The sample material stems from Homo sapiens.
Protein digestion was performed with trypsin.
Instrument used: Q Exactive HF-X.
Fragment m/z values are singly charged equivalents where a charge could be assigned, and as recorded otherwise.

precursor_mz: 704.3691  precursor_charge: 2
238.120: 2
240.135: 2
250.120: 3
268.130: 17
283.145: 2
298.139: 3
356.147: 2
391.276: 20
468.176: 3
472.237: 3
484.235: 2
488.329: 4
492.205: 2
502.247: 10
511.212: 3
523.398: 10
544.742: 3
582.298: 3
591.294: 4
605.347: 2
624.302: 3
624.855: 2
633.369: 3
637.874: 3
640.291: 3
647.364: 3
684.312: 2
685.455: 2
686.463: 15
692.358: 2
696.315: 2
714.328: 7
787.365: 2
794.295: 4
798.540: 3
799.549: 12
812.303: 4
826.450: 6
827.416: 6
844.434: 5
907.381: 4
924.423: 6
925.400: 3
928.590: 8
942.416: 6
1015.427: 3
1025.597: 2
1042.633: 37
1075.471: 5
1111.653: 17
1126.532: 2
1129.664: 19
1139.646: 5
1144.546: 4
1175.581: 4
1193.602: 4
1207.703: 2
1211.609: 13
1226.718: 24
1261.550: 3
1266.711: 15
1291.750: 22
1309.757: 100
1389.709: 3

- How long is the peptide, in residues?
  The peptide has 11 residues.

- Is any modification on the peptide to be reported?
  Yes. Present: phosphorylation on T1, a SILAC label on K8 and a heavy SILAC label on R11.

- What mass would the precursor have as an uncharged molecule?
  1406.724 Da = 2 × (m/z − 1.00728).

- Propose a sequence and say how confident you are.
  T(ph)PSNELYK(+4)PLR(+6)
Confidence: near certain
Lower-ranked matches: none

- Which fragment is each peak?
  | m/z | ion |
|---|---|
| 268.130 | b3-H3PO4 |
| 391.276 | y3 |
| 511.212 | b5-H3PO4 |
| 523.398 | y4 |
| 605.347 | y10-NH3++ |
| 624.302 | b6-H3PO4 |
| 686.463 | y5 |
| 787.365 | b7-H3PO4 |
| 799.549 | y6 |
| 928.590 | y7 |
| 1025.597 | y8-NH3 |
| 1042.633 | y8 |
| 1111.653 | y9-H2O |
| 1129.664 | y9 |
| 1226.718 | y10 |

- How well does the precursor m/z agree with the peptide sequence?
  Theory gives m/z 704.3675; the error is then +2.3 ppm.

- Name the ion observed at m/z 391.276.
  The signal at m/z 391.276 is annotated y3: the last 3 residues (PLR), charge 1+.